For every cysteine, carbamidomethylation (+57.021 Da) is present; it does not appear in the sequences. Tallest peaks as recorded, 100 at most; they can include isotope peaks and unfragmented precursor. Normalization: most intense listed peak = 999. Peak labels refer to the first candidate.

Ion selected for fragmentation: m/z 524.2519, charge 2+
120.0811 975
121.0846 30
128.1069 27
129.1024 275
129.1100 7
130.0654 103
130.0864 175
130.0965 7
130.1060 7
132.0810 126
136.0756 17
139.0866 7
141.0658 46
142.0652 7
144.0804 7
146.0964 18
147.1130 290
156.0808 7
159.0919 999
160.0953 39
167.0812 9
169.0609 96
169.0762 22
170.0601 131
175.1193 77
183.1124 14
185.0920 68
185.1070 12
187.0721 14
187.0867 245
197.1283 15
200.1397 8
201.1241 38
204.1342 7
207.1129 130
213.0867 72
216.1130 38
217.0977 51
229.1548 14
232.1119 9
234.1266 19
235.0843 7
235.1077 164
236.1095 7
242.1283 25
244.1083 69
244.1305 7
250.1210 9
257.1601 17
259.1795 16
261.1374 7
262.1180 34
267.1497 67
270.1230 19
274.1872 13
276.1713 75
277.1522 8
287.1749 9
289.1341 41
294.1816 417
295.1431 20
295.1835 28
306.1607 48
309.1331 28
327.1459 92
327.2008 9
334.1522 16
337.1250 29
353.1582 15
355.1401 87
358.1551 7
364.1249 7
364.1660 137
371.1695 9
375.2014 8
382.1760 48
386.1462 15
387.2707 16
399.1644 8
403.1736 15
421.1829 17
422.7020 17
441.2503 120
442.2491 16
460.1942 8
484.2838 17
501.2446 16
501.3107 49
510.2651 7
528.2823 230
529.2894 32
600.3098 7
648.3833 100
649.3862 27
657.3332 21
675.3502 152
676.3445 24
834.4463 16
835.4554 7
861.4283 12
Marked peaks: 120.08 is F immonium; 121.08 is F immonium iso1; 129.10 is y1-H2O; 130.09 is y1-NH3; 147.11 is y1; 159.09 is W immonium; 160.10 is W immonium iso1; 169.06 is b2-H2O; 187.07 is b2; 207.11 is internal-FS-CO; 216.11 is internal-GW-CO; 217.10 is internal-FS-H2O; 235.11 is internal-FS; 236.11 is internal-FS iso1; 244.11 is internal-GW; 267.15 is internal-FF-CO; 276.17 is y2-H2O; 277.15 is y2-NH3; 294.18 is y2; 295.14 is internal-FF; 295.18 is y2 iso1; 355.14 is b3-H2O; 364.17 is internal-FSF-H2O; 382.18 is internal-FSF; 422.70 is y6-NH3++; 441.25 is y3; 528.28 is y4; 529.29 is y4 iso1; 675.35 is y5; 861.43 is y6
Candidate: EGWFSFFK
How sure: high, 99%
Molecular formula: C54H66N10O12
Calculated mass: 1046.4862 Da
Explained intensity: 71%
Bond coverage: 6 of 7
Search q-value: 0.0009
Measured neutral mass: 1046.489 Da

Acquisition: The enzyme used for digestion was trypsin. Spectra from Q Exactive, fragmentation method HCD.